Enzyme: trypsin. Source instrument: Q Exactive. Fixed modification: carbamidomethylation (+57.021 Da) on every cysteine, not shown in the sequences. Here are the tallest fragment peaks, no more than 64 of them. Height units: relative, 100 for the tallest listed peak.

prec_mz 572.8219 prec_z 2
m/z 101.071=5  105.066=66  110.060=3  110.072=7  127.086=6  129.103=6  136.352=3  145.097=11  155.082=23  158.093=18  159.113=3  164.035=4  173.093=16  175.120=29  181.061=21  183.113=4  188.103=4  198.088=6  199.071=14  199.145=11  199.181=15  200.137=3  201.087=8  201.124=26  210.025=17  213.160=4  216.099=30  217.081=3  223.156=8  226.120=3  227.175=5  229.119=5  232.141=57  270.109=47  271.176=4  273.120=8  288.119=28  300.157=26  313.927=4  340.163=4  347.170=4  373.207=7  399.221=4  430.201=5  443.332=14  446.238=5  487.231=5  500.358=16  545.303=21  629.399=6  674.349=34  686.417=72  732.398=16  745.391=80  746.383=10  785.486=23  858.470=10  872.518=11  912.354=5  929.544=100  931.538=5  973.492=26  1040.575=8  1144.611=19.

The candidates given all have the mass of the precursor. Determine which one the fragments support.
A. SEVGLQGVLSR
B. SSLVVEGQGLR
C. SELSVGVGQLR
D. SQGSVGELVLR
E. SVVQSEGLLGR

SQGSVGELVLR, option D.

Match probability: 0.99
Explained peaks: immonium Q 101.071 | y_1-NH3 158.093 | y_1 175.120 | a_2 188.103 | b_2-H2O 198.088 | b_2-NH3 199.071 | b_2 216.099 | y_2-NH3 271.176 | b_3 273.120 | internal GEL 300.157 | y_4 500.358 | y_5 629.399 | y_6 686.417 | y_7 785.486 | y_8 872.518 | y_9 929.544 | y_10-NH3 1040.575
Probable second peptide in the scan: ATDIAEVVDGR, 2+, precursor 573.30. Ions: b_2 173.093 | y_2 232.141 | b_3 288.119 | y_3 347.170 | y_4 446.238 | y_5 545.303 | y_6 674.349 | y_7 745.391 | y_8 858.470 | y_9 973.492